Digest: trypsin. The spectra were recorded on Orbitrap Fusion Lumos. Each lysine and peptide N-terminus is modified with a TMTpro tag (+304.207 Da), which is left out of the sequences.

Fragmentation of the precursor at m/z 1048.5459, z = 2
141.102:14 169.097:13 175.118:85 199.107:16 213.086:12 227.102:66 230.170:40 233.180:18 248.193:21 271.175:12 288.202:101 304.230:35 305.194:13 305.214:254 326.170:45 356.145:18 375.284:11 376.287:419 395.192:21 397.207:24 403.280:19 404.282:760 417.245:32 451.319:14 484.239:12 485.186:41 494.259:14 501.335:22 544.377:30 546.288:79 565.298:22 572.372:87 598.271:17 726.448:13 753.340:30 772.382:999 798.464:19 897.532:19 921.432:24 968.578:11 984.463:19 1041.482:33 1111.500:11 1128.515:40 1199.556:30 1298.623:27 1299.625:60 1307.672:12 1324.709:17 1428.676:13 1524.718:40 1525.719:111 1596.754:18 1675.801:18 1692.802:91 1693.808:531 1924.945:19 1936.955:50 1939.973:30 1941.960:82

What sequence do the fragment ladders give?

The precursor ion (m/z 1048.5459, charge 2+) has a neutral mass of 2095.077 Da.

From a start of water plus a proton (19.018), the y ions read from the C-terminal end:
y1 175.118: +156.100 = R
y2 288.202: +113.084 = L/I
y3 417.245: +129.043 = E
y4 546.288: +129.043 = E
y6 772.382: +226.094 = possibly E + P
y8 984.463: +212.081 = possibly D + P
y9 1041.482: +57.019 = G
y10 1128.515: +87.033 = S
y11 1199.556: +71.041 = A
y12 1298.623: +99.067 = V
y14 1524.718: +226.095 = possibly E + P
y16 1692.802: +168.084 = possibly A + P
Intact peptide (MH+) less the final y ion: 403.28 = V with the terminal +304.21

b series (read from the N-terminus; start 1.007, a proton):
b1 404.282: +403.275 = V with the terminal +304.21
b2 501.335: +97.053 = P
b3 572.372: +71.037 = A
b5 798.464: +226.092 = possibly E + P
b6 897.532: +99.068 = V
b7 968.578: +71.046 = A
b ion 1324.709: +356.131 = residues left unassigned

That gives VPA{226.092}VASG{212.081}{226.094}EELR; these steps do not settle the rest. L = Leu or Ile.

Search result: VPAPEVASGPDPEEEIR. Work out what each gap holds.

PE weighs 226.095, for the gap of 226.092.
PD weighs 212.080, for the gap of 212.081.
PE weighs 226.095, for the gap of 226.094.
Total: 2095.076 Da calculated, 2095.077 Da from the precursor.

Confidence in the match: 99%
Peaks accounted for:
141.102,int. PA-28
169.097,int. PA
175.118,y1
199.107,int. PE-28
213.086,int. PD
227.102,int. PE
271.175,y2-17
288.202,y2
305.214,tag ion
326.170,int. PEV
356.145,int. PEE
376.287,a1
395.192,int. PAPE
397.207,int. APEV
404.282,b1
417.245,y3
484.239,int. PEVAS
485.186,int. PEEE
494.259,int. PAPEV
501.335,b2
544.377,a3
546.288,y4
565.298,int. PAPEVA
572.372,b3
598.271,int. PEEEI
772.382,y6
798.464,b5
897.532,b6
968.578,b7
984.463,y8
1041.482,y9
1128.515,y10
1199.556,y11
1298.623,y12
1324.709,b11
1524.718,y14
1692.802,y16